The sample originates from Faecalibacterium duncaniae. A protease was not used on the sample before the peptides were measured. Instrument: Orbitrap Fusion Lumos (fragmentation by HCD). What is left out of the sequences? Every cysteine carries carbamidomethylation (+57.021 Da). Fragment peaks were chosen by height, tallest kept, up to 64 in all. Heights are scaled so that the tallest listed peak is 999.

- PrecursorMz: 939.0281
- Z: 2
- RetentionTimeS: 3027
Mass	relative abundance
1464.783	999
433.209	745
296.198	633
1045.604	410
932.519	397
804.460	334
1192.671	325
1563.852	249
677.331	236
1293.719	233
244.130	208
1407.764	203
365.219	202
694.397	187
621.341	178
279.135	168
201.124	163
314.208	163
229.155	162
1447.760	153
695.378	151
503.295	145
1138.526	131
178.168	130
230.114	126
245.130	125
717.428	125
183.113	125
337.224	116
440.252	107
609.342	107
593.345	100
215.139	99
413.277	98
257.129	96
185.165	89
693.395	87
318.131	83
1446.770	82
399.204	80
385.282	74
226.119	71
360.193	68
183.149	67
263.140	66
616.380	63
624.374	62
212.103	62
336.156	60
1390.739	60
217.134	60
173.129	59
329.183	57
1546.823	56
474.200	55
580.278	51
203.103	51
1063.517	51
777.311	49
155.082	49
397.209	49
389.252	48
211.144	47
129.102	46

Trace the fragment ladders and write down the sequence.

Neutral mass 1876.042 Da (precursor m/z 939.0281, 2+).

Start at 19.018 (water plus a proton) and follow the y series from the C-terminus:
y? 389.252: +370.234 = a stretch of undetermined residues
y? 503.295: +114.043 = N
y? 616.380: +113.085 = L/I
y? 717.428: +101.048 = T
y? 804.460: +87.032 = S
y? 932.519: +128.059 = Q
y? 1045.604: +113.085 = L/I
y? 1192.671: +147.067 = F
y? 1293.719: +101.048 = T
y? 1407.764: +114.045 = N
y? 1464.783: +57.019 = G
y? 1563.852: +99.069 = V
Between the last y ion and the whole peptide (MH+): 313.20 = a stretch of undetermined residues

Beginning at a proton (1.007), read the b ions from the N-terminus:
b2 201.124: +200.117 = a gap consistent with L/I + S, or T + V
b3 314.208: +113.084 = L/I
b4 413.277: +99.069 = V

Putting the steps together: (200.117 Da)LVGNTFLQSTLN(370.234 Da). This is not a full sequence. L is written for L/I.

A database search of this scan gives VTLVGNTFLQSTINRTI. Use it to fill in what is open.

200.117 Da is VT, whose residues add up to 200.116.
370.234 Da is RTI, whose residues add up to 370.233.
The peptide's calculated mass is 1876.042 Da.

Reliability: near certain
Interpreted peaks:
y3: 389.252
y4: 503.295
y5: 616.380
y6: 717.428
y7: 804.460
y8: 932.519
y9: 1045.604
y10: 1192.671
y11: 1293.719
y12: 1407.764
y13: 1464.783
y14: 1563.852
b2: 201.124
b3: 314.208
b4: 413.277
y2-H2O: 215.139
y12-NH3: 1390.739
y12-H2O²⁺: 695.378
y13-H2O: 1446.770
y13-NH3: 1447.760
y14-NH3: 1546.823
b2-H2O: 183.113
b3-H2O: 296.198
a2: 173.129
a4: 385.282
internal LQS: 329.183